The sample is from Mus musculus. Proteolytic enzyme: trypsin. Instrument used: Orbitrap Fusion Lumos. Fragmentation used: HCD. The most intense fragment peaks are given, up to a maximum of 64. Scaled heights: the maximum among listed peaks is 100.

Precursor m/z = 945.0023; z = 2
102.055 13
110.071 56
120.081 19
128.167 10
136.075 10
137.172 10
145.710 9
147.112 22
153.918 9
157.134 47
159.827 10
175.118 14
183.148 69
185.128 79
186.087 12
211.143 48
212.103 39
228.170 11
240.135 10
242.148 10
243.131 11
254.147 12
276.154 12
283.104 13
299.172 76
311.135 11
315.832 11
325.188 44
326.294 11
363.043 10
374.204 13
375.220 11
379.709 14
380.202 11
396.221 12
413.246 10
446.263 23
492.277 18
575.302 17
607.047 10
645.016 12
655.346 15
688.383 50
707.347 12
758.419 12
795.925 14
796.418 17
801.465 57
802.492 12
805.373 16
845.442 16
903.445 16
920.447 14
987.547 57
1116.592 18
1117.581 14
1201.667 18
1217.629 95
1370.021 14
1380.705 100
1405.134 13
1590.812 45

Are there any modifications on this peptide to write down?
Yes, deamidation on Q15.

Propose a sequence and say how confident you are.
LANPLYTEWILEAVQ[Deamidated]K (confident)

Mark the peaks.
102.055,E immonium
136.075,Y immonium
147.112,y1
157.134,a2
183.148,internal-PL-CO
185.128,b2
186.087,internal-AN
211.143,internal-PL
212.103,internal-NP
276.154,y2
299.172,b3
325.188,internal-NPL
374.204,internal-PLY
375.220,y3
396.221,b4
446.263,y4
492.277,b5-NH3
575.302,y5
655.346,b6-NH3
688.383,y6
795.925,y13++
801.465,y7
987.547,y8
1116.592,y9
1217.629,y10
1380.705,y11
1590.812,y13

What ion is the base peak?
The peak at m/z 1380.705 is the ion y11, which here means the last 11 residues (YTEWILEAVQK), charge 1+.

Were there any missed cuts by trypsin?
Missed sites: 0.